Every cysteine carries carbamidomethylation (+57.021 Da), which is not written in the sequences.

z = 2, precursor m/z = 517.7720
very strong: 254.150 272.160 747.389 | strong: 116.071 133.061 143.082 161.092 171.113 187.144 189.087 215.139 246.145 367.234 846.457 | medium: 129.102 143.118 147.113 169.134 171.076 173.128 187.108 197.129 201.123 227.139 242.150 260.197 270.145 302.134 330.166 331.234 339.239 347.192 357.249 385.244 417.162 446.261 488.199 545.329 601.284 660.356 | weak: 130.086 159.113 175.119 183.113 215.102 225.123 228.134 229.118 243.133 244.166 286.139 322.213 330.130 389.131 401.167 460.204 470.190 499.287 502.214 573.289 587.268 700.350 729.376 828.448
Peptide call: STVSDVDALK
Confidence: 99%
Elemental formula: C43H75N11O18
Calculated mass: 1033.5292 Da
Intensity explained: 36%
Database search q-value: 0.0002
Organism: Mycobacterium tuberculosis
Stretches of unproven order: S1-T2
Assigned peaks: 747.389 y7; 846.457 y8; 161.092 a2; 189.087 b2; 171.076 b2-H2O; 270.145 b3-H2O; 660.356 y6; 545.329 y5; 331.234 y3; 446.261 y4; 147.113 y1; 260.197 y2; 417.162 internal-SDVD; 129.102 y1-H2O; 302.134 internal-VSD; 286.139 internal-VDA; 401.167 internal-DVDA; 729.376 y7-H2O; 130.086 y1-NH3; 828.448 y8-H2O; 330.130 internal-DVD

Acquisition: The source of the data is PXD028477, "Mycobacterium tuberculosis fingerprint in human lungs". Species in the dataset: Homo sapiens and Mycobacterium tuberculosis H37Rv. Experimental condition: material: exhaled breath condensate; extract: total protein, trypsin digest. Digestion of the proteins employed trypsin. Instrument = Q Exactive HF-X.